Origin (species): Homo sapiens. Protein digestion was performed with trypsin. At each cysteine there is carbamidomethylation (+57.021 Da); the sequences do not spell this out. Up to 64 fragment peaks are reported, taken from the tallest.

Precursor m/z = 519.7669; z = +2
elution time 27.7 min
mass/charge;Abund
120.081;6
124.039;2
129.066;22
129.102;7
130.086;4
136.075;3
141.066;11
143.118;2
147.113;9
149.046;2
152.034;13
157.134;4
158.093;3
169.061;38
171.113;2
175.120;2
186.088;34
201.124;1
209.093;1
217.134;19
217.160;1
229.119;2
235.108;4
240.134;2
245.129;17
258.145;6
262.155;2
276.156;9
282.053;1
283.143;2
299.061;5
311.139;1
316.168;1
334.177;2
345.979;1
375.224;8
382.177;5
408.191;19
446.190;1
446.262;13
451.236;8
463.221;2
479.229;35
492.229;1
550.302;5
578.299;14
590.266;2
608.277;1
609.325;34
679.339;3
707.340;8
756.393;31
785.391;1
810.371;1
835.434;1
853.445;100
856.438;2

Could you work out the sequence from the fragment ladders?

The precursor ion (m/z 519.7669, charge 2+) has a neutral mass of 1037.519 Da.

Beginning at water plus a proton (19.018), read the y ions from the C-terminus:
y1 147.113: +128.095 = K
y2 276.156: +129.043 = E
y3 375.224: +99.068 = V
y4 446.262: +71.038 = A
y5 609.325: +163.063 = Y
y6 756.393: +147.068 = F
y7 853.445: +97.052 = P
Step from the last y ion to MH+: 185.08 = possibly A + N, or G + Q (order not shown)

b series, read from the N-terminus, starting from a proton (1.007):
b2 186.088: +185.081 = possibly A + N, or G + Q (order not shown)
b3 283.143: +97.055 = P

So far the sequence reads [185.081 Da]PFYAVEK, with masses in place of the unread parts.

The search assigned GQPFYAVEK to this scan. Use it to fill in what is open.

The gap of 185.081 is GQ, calculated 185.080.
Whole peptide: calculated 1037.518 Da, measured 1037.519.

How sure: 99%
Ion assignments: 120.081 [immonium F], 129.102 [y1-H2O], 130.086 [y1-NH3], 136.075 [immonium Y], 143.118 [int. AV-CO], 147.113 [y1], 158.093 [a2], 169.061 [b2-NH3], 171.113 [int. AV], 186.088 [b2], 201.124 [int. VE-CO], 217.134 [int. PF-CO], 229.119 [int. VE], 235.108 [int. YA], 245.129 [int. PF], 258.145 [y2-H2O], 276.156 [y2], 283.143 [b3], 311.139 [int. FY], 334.177 [int. YAV], 375.224 [y3], 382.177 [int. FYA], 408.191 [int. PFY], 446.262 [y4], 463.221 [int. YAVE], 479.229 [int. PFYA], 578.299 [int. PFYAV], 609.325 [y5], 707.340 [int. PFYAVE], 756.393 [y6], 835.434 [y7-H2O], 853.445 [y7]